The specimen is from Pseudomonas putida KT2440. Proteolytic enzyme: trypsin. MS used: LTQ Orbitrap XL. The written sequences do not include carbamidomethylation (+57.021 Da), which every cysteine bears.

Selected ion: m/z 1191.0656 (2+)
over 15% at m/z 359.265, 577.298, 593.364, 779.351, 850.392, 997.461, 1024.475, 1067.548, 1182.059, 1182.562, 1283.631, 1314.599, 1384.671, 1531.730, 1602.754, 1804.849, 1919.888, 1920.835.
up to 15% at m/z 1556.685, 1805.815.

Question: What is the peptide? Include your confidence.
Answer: YGIKDSDAFTTDQNTMSFLVK (99%)

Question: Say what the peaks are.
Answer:
359.265	y3
577.298	b5
593.364	y5
779.351	b7
850.392	b8
997.461	b9
1024.475	y18^2+
1067.548	y9
1182.059	precursor-H2O^2+
1182.562	y10
1283.631	y11
1314.599	b12
1384.671	y12
1531.730	y13
1556.685	b14
1602.754	y14
1804.849	y16
1919.888	y17

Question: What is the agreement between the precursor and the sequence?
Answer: The m/z should be 1191.0701 in theory, so the error is -3.8 ppm.

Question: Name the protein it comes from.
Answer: Nucleoside-specific outer membrane channel protein Tsx (PP_4293, Q88F07), residues 237 to 257.

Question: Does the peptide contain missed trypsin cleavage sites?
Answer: Count: 1. Location: after K4.

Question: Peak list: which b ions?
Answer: b5, b7, b8, b9, b12 and b14.